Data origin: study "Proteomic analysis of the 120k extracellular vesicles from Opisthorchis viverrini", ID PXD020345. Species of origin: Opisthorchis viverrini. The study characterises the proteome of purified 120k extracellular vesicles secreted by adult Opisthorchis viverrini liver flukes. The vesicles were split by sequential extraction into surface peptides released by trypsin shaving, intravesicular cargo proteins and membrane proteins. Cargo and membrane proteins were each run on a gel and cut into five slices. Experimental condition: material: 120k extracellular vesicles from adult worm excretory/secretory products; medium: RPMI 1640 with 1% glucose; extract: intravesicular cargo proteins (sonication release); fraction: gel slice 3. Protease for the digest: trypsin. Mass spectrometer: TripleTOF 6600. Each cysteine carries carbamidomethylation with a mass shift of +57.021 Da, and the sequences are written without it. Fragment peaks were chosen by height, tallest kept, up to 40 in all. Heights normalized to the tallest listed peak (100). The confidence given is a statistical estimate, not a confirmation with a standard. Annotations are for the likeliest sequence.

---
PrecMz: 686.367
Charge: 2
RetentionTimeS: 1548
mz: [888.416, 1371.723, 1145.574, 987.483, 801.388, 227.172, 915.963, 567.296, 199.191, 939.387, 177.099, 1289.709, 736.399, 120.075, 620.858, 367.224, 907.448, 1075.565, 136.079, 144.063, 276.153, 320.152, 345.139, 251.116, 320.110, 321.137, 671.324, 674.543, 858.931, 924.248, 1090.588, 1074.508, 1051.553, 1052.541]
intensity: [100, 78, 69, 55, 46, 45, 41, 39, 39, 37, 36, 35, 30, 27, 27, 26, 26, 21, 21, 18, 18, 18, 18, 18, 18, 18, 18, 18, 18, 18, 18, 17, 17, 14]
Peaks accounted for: 567.296: y4, 801.388: y6 +SF, 888.416: y7 +S, 987.483: y8 +V, 1074.508: y9 +S, 1145.574: y10 +A, 227.172: b2 +LL, 367.224: b4-H2O, 1371.723: prec
Best match: LLASVSSFQYTR
P(correct): 0.99
Formula: C62H98N16O19
Monoisotopic mass: 1370.7194 Da
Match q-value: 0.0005
Observed mass: 1370.719 Da
Residues whose order the peaks leave open: S7-F8, Q9-R12